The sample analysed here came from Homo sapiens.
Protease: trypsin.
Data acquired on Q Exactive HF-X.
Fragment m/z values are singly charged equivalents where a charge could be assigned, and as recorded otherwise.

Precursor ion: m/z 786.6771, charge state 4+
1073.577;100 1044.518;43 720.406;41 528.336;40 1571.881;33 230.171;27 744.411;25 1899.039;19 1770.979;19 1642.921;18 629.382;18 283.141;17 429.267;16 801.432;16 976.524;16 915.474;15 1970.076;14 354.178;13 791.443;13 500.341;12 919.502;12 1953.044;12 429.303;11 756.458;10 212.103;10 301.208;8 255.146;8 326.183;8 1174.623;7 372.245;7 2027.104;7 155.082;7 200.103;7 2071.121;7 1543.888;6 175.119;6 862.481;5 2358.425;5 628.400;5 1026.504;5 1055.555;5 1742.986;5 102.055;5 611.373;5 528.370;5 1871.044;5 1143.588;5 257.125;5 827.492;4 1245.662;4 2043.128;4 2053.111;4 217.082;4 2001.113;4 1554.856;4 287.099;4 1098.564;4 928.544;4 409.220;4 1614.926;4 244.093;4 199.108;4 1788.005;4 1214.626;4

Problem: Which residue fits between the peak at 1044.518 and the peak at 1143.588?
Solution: Peak-to-peak difference 99.070; matches valine (V), residue mass 99.068.

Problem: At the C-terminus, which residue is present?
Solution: Arginine, R.

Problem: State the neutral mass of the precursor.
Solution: 3142.679 Da, the result of (m/z minus 1.00728) times 4.

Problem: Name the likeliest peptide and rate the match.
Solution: (+229.16)-AAGVTDGNEVAK(+229.16)AQQATPGGAAPTIFSR
Posterior probability: 0.99
Runners-up: none in contention

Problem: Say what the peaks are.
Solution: 175.119 y1 | 409.220 y3 | 720.406 y6 | 791.443 y7 | 862.481 y8 | 919.502 y9 | 976.524 y10 | 1073.577 y11 | 1174.623 y12 | 1245.662 y13 | 2001.113 y18 | 301.208 b1 | 372.245 b2 | 429.267 b3 | 528.336 b4 | 629.382 b5 | 744.411 b6 | 801.432 b7 | 915.474 b8 | 1044.518 b9 | 1143.588 b10 | 1214.626 b11 | 1571.881 b12 | 1642.921 b13 | 1770.979 b14 | 1899.039 b15 | 1970.076 b16 | 2071.121 b17 | 611.373 b5-H2O | 1026.504 b9-H2O | 1554.856 b12-NH3 | 1953.044 b16-NH3 | 2053.111 b17-H2O | 500.341 a4 | 1543.888 a12 | 1614.926 a13 | 1742.986 a14 | 1871.044 a15 | 2043.128 a17 | 155.082 internal PG | 199.108 internal TP | 200.103 internal AQ | 212.103 internal PGG | 217.082 internal TD | 244.093 internal NE | 257.125 internal QQ | 283.141 internal PGGA | 287.099 internal DGN | 354.178 internal PGGAA | 429.303 internal AK(+229.16) | 528.370 internal VAK(+229.16) | 628.400 internal AK(+229.16)AQ | 102.055 E immonium | 230.171 whole tag

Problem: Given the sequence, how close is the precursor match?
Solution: m/z calculated: 786.6767. Resulting error: +0.5 ppm.